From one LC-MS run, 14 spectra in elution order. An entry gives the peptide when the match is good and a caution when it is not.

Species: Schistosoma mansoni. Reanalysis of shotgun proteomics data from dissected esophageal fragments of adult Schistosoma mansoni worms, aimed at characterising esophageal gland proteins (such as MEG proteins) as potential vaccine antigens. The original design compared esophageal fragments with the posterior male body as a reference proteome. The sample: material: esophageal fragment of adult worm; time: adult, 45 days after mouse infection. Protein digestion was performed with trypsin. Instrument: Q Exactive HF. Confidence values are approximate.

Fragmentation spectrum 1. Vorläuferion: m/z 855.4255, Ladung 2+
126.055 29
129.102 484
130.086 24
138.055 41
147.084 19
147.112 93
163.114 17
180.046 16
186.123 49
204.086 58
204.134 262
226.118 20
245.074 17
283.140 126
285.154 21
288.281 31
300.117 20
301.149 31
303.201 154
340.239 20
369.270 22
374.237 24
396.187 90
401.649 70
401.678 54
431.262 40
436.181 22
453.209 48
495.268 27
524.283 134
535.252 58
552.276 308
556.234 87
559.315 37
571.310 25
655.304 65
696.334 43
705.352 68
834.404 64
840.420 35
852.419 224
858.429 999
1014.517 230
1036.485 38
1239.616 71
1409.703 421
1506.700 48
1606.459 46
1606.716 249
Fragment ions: {"858.429": "y9", "129.102": "y1-H2O", "1409.703": "y15", "552.276": "int P(+15.99)GPQGV", "204.134": "y2", "1014.517": "y11", "852.419": "b9", "303.201": "y3", "283.140": "b3-H2O", "147.112": "y1", "396.187": "b4-H2O", "556.234": "int P(+15.99)GEQGA", "1239.616": "y13", "705.352": "y15++", "834.404": "b9-H2O", "186.123": "y2-H2O", "1506.700": "b16", "453.209": "b5-H2O", "696.334": "b7", "431.262": "y5", "559.315": "y6", "840.420": "y9-H2O", "301.149": "b3", "130.086": "y1-NH3", "374.237": "y4", "285.154": "int QGV", "300.117": "int P(+15.99)GE", "226.118": "int PQ"}
Peptide: DGKP(+15.99)GPQGVP(+15.99)GEQGAVGK, likely, 75%

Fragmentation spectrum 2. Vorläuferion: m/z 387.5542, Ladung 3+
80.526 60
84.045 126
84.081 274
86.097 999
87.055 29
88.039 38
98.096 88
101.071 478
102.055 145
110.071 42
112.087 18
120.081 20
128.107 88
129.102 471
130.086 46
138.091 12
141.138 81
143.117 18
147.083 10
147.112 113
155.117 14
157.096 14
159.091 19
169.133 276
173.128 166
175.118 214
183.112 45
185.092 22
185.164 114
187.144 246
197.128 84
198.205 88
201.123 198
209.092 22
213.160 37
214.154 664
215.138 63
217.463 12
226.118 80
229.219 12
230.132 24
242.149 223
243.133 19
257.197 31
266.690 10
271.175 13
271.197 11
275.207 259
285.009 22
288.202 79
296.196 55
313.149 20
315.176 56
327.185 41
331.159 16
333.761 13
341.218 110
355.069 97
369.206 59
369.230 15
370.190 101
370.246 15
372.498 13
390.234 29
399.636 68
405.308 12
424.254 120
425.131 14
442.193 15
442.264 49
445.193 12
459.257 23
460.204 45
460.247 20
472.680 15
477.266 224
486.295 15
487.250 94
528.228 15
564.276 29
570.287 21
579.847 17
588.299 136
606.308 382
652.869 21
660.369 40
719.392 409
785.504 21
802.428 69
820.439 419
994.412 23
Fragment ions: {"86.097": "Imm-L/I", "214.154": "a2", "101.071": "a1", "129.102": "y1-H2O", "820.439": "y7", "719.392": "y6", "606.308": "y5", "84.081": "Imm-K-NH3", "275.207": "y2", "187.144": "int TI-CO", "477.266": "y4", "242.149": "b2", "201.123": "int VT", "173.128": "int VT-CO", "102.055": "Imm-E", "588.299": "y5-H2O", "84.045": "Imm-E-H2O", "424.254": "b4-H2O", "185.164": "int IV-CO", "147.112": "y1", "341.218": "b3", "197.128": "int TI-H2O", "802.428": "y7-H2O", "215.138": "int TI", "442.264": "b4", "130.086": "y1-NH3", "183.112": "int VT-H2O", "460.204": "int ESDK", "88.039": "Imm-D", "213.160": "int IV", "257.197": "y2-H2O", "390.234": "y3", "230.132": "y4-H2O++", "459.257": "y4-H2O", "313.149": "int SDK-H2O", "243.133": "int IE", "331.159": "int SDK", "445.193": "int IESD"}
Peptide: (+57.02)-AIVTIESDKK, likely, 75%

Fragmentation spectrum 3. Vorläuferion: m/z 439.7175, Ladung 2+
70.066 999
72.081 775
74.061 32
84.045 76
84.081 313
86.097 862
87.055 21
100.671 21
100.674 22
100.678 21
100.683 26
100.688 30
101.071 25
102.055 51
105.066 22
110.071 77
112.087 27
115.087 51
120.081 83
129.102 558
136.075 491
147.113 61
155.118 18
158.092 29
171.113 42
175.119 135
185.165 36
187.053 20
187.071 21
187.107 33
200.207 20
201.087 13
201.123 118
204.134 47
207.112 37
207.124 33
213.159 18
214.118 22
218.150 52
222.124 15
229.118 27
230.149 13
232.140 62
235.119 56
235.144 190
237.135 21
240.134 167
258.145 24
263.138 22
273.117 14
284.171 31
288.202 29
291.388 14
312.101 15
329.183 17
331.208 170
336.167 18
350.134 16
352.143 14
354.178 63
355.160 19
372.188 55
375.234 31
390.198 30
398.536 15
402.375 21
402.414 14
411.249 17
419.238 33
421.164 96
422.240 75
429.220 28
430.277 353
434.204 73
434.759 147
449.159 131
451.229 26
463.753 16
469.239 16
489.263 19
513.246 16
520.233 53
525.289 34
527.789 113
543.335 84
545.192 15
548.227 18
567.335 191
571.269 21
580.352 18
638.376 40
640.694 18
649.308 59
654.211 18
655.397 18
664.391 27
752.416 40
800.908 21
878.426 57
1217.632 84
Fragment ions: {"70.066": "Imm-P", "72.081": "Imm-V", "430.277": "y4", "567.335": "y5", "331.208": "y3", "175.119": "y1", "449.159": "b4", "421.164": "a4", "110.071": "Imm-H", "232.140": "y2", "878.426": "precursor", "520.233": "a5", "284.171": "y5++", "158.092": "y1-NH3", "664.391": "y6", "112.087": "Imm-R-NH3", "187.053": "a2", "548.227": "b5", "312.101": "b3"}
Peptide: C(+39.99)APHVVGR, likely, 75%

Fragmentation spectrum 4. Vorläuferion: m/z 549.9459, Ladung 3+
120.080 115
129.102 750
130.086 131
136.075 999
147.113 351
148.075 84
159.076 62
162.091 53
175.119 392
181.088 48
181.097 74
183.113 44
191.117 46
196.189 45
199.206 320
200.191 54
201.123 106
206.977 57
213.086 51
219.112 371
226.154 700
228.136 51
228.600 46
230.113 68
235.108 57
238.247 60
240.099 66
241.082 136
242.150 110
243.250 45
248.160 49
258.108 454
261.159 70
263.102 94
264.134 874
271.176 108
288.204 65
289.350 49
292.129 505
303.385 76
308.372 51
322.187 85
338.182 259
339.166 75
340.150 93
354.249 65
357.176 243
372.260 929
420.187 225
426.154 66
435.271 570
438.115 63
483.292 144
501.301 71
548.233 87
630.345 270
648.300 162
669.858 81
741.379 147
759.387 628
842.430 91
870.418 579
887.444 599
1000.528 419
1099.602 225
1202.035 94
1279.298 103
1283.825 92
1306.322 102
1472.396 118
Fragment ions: {"136.075": "Imm-Y", "372.260": "y3", "264.134": "a2", "129.102": "y1-H2O", "226.154": "int PK", "759.387": "y6", "887.444": "y7", "870.418": "y7-NH3", "292.129": "b2", "258.108": "int QE", "1000.528": "y8", "147.113": "y1", "630.345": "y5", "357.176": "int QEV", "1099.602": "y9", "420.187": "b3", "648.300": "b5", "741.379": "y6-H2O", "483.292": "y4-H2O", "130.086": "y1-NH3", "242.150": "y4-H2O++", "339.166": "int QEV-H2O", "501.301": "y4", "230.113": "int QE-CO", "240.099": "int QE-H2O", "354.249": "y3-H2O"}
Peptide: (+57.02)-AYQEVLQEEEPKK, likely, 70%

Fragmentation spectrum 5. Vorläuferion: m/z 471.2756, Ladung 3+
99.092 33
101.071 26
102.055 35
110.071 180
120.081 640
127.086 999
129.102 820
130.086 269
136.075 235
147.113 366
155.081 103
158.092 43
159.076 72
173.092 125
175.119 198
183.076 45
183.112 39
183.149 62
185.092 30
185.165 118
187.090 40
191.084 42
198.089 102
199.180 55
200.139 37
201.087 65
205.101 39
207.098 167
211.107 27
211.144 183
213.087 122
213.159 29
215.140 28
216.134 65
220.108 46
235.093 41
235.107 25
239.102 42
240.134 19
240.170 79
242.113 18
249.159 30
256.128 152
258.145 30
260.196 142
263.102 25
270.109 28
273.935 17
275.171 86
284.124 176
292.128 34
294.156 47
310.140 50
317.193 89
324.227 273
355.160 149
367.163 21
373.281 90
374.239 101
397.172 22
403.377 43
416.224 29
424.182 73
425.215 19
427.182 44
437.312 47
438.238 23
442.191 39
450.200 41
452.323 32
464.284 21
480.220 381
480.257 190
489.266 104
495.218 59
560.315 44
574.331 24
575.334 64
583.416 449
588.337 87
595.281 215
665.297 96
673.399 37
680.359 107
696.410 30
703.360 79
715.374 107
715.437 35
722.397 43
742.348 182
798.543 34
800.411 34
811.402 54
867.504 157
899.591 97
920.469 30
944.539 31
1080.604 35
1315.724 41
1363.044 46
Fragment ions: {"127.086": "a1", "129.102": "y1-H2O", "583.416": "y5", "147.113": "y1", "324.227": "int PLL", "130.086": "y1-NH3", "284.124": "b2", "256.128": "a2", "355.160": "b3", "260.196": "y2", "155.081": "b1", "899.591": "y8", "373.281": "y3", "424.182": "b4-H2O", "495.218": "b5-H2O", "437.312": "int PLLL", "442.191": "b4", "102.055": "Imm-E", "798.543": "y7", "452.323": "int KPLL"}
Peptide: (+57.02)-PEASATSKPLLLK, probable, 85%

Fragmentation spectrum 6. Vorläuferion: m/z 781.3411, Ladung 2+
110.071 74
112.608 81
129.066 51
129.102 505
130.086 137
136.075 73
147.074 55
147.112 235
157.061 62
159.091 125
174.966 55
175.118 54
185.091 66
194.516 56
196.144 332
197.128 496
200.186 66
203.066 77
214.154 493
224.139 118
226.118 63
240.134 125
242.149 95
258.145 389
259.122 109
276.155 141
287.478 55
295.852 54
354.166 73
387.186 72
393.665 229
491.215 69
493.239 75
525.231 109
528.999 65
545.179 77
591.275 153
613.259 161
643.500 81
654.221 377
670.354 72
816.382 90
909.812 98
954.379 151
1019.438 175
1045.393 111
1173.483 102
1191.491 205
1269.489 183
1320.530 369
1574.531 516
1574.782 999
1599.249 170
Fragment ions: {"129.102": "y1-H2O", "214.154": "a2", "258.145": "y2-H2O", "1320.530": "y10", "147.112": "y1", "1191.491": "y9", "1269.489": "b10-NH3", "1019.438": "y7", "613.259": "y4", "276.155": "y2", "130.086": "y1-NH3", "159.091": "Imm-W", "224.139": "b2-H2O", "525.231": "b5-H2O", "1173.483": "y9-H2O", "242.149": "b2", "816.382": "b7-H2O", "136.075": "Imm-Y", "354.166": "b3-NH3"}
Peptide: QLEGDKYDWEEK with a sodium ion in place of a proton (+21.982 Da); the site is not settled, probable, 90%

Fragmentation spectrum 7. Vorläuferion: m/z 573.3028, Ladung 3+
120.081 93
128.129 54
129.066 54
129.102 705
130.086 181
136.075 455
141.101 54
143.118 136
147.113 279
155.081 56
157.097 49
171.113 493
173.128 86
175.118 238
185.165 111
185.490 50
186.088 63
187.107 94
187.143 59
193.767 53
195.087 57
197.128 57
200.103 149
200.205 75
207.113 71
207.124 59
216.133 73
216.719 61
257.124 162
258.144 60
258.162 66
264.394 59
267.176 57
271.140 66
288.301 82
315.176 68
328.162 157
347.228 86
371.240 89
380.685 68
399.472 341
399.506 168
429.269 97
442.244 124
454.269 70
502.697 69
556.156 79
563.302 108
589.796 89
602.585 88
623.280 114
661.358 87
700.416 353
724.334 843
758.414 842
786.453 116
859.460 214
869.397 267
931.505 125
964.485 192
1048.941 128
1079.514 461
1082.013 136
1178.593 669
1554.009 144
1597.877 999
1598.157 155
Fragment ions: {"129.102": "y1-H2O", "1178.593": "y10", "171.113": "b2", "1079.514": "y9", "147.113": "y1", "859.460": "y7-H2O", "964.485": "y8", "130.086": "y1-NH3", "257.124": "int GAQ", "328.162": "int GAQA", "143.118": "a2", "563.302": "y5", "589.796": "y10++", "347.228": "y3", "216.133": "y2-H2O", "271.140": "int AQA"}
Peptide: IGAQAVVDSE(+57.02)KSEISK, unlikely, 30%; or IGAQAVVDSEK(+57.02)SEISK, unlikely, 10%
The peaks do not settle the modification site.

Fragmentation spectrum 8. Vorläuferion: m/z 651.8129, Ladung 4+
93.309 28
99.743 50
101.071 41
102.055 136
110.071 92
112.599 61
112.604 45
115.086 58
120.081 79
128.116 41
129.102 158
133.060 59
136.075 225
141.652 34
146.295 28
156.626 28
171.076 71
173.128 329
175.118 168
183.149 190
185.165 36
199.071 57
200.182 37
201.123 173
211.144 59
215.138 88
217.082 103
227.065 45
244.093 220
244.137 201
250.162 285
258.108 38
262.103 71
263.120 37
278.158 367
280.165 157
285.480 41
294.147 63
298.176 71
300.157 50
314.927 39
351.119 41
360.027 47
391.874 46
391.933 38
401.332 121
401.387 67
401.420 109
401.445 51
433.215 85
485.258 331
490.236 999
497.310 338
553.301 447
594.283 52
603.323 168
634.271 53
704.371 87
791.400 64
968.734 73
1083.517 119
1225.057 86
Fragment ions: {"490.236": "y5", "244.093": "int SSS-H2O", "603.323": "y6", "175.118": "y1", "280.165": "int SIP-H2O", "102.055": "Imm-E", "217.082": "b2", "110.071": "Imm-H", "704.371": "y7", "433.215": "y4", "262.103": "int SSS", "298.176": "int SIP", "791.400": "y8", "199.071": "b2-H2O"}
Peptide: TDIHKN(+0.98)SSSESSIPLSESTIGGSNR, probable, 85%

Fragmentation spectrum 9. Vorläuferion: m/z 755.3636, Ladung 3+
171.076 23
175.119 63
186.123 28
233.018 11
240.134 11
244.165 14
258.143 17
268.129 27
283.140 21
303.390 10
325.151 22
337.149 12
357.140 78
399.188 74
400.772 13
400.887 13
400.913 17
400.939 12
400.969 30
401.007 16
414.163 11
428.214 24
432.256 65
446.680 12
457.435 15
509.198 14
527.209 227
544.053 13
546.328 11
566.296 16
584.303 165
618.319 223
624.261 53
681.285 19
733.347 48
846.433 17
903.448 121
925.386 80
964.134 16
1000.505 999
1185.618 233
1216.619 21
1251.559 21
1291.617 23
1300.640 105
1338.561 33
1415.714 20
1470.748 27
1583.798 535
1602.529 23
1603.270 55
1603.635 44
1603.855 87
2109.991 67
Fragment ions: {"1000.505": "y10", "1583.798": "y16", "1185.618": "y12", "527.209": "int P(+15.99)GPSGD", "618.319": "y6", "584.303": "y12-H2O++", "903.448": "y9", "1300.640": "y13", "357.140": "int PSGD", "399.188": "int DP(+15.99)GI", "2109.991": "y22", "432.256": "y4", "175.119": "y1", "733.347": "y7", "186.123": "int GK", "268.129": "b3", "1470.748": "y15", "171.076": "int P(+15.99)G", "325.151": "b4", "681.285": "b8", "846.433": "y8", "258.143": "int SGL", "240.134": "a3"}
Peptide: GPP(+15.99)GPSGDP(+15.99)GIDGKPGLDGESGLR, possible, 50%; or GP(+15.99)PGPSGDP(+15.99)GIDGKPGLDGESGLR, unlikely, 20%
The peaks do not settle the modification site.

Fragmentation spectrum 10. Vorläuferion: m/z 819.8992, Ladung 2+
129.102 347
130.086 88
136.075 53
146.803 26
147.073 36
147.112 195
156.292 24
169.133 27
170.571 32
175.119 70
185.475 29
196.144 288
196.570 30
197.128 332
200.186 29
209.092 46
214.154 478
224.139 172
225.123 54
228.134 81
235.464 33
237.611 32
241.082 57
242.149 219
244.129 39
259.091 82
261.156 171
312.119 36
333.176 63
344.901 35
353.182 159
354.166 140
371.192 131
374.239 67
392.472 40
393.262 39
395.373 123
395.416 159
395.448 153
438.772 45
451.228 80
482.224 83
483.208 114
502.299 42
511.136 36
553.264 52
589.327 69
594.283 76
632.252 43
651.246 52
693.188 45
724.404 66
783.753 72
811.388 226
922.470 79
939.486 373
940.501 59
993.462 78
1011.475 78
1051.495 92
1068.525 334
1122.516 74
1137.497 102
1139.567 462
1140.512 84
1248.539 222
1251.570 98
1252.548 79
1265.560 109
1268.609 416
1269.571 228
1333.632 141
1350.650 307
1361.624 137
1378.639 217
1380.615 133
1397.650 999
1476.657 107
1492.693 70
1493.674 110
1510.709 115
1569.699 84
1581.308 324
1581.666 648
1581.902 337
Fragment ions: no ion series assigned
Peptide: no peptide assigned

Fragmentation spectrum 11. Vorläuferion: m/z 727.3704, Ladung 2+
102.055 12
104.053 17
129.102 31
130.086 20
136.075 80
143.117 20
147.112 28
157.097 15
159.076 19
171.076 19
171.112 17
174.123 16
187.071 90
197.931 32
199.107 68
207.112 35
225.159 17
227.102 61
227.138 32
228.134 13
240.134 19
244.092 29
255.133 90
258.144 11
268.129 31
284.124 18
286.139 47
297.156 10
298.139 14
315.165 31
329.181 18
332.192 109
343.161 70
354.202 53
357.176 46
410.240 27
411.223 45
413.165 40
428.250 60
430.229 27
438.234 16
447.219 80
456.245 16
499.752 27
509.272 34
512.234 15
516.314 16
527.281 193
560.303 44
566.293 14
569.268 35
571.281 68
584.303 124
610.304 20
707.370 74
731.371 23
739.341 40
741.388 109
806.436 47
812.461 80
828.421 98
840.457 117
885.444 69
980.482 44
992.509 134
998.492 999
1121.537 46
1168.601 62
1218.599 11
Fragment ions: {"998.492": "y10", "527.281": "y5", "584.303": "y6", "828.421": "y8", "187.071": "b2", "343.161": "b4", "885.444": "y9", "1168.601": "y12", "428.250": "a5", "286.139": "b3", "569.268": "int P(+15.99)GPFGP", "227.138": "int LP(+15.99)", "129.102": "y1-H2O", "315.165": "a4", "268.129": "b3-H2O", "147.112": "y1", "430.229": "y4", "499.752": "y10++", "731.371": "y7", "143.117": "int GL-CO", "130.086": "y1-NH3", "171.076": "int P(+15.99)G", "159.076": "a2", "284.124": "int P(+15.99)GP(+15.99)", "171.112": "int GL", "456.245": "b5", "438.234": "b5-H2O", "157.097": "int VG", "102.055": "Imm-E", "258.144": "a3"}
Peptide: GEVGLP(+15.99)GPFGPP(+15.99)GP(+15.99)K, likely, 70%; or GEVGLP(+15.99)GPFGP(+15.99)P(+15.99)GPK, unlikely, 5%
The peaks do not settle the modification site.

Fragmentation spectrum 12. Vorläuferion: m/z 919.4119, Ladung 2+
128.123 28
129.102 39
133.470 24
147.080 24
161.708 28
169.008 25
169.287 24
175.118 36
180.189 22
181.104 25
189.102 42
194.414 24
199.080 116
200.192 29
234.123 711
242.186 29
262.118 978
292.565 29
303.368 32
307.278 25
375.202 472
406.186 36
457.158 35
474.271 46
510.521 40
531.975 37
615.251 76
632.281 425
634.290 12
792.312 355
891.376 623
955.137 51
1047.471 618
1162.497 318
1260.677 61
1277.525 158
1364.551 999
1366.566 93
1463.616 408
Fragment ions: {"1364.551": "y12", "262.118": "b2", "234.123": "a2", "891.376": "y7", "1047.471": "y9", "375.202": "b3", "632.281": "y5", "1463.616": "y13", "792.312": "y6", "1162.497": "y10", "1277.525": "y11", "615.251": "y5-NH3", "474.271": "b4", "175.118": "y1", "406.186": "y3"}
Peptide: (+57.02)-GFLVSDDGVVC(+57.02)PEC(+57.02)AR, likely, 70%

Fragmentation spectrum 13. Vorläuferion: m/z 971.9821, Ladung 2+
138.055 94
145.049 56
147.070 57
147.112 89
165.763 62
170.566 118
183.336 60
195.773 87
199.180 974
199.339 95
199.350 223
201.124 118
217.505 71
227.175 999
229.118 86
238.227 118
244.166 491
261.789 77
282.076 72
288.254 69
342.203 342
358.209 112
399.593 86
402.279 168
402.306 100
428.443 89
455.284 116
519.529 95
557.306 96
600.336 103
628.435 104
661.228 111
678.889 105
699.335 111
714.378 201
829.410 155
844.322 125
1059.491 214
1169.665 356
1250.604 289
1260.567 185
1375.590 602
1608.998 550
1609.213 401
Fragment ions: {"227.175": "b2", "199.180": "a2", "1375.590": "y12", "244.166": "y2", "342.203": "int IID", "1059.491": "y9", "714.378": "y6", "1260.567": "y11", "829.410": "y7", "201.124": "int ID-CO", "455.284": "b4", "358.209": "y3", "600.336": "y5", "147.112": "y1", "229.118": "int ID"}
Peptide: LIIDLDNSTEN(+0.98)NLENPK, probable, 95%

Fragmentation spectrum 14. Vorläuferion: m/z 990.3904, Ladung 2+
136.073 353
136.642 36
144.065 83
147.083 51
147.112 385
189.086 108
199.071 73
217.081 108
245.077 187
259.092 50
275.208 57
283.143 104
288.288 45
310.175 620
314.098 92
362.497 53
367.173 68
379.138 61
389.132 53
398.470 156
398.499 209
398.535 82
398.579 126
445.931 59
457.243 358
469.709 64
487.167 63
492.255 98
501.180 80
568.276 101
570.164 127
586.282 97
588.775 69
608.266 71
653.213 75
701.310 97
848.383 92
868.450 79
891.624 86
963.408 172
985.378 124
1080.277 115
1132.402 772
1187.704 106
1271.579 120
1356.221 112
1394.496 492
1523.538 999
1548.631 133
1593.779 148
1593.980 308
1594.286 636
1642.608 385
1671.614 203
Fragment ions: {"1523.538": "b14", "1132.402": "b11", "310.175": "y2", "1394.496": "b13", "147.112": "y1", "457.243": "y3", "136.073": "Imm-Y", "245.077": "int DE", "963.408": "y7", "570.164": "b5", "217.081": "b2", "189.086": "a2", "568.276": "y4-H2O", "586.282": "y4", "701.310": "y5", "848.383": "y6", "199.071": "b2-H2O"}
Peptide: DTDTDGSGFVDFDEFYK plus a sodium ion in place of a proton (+21.982 Da), site not determined, probable, 90%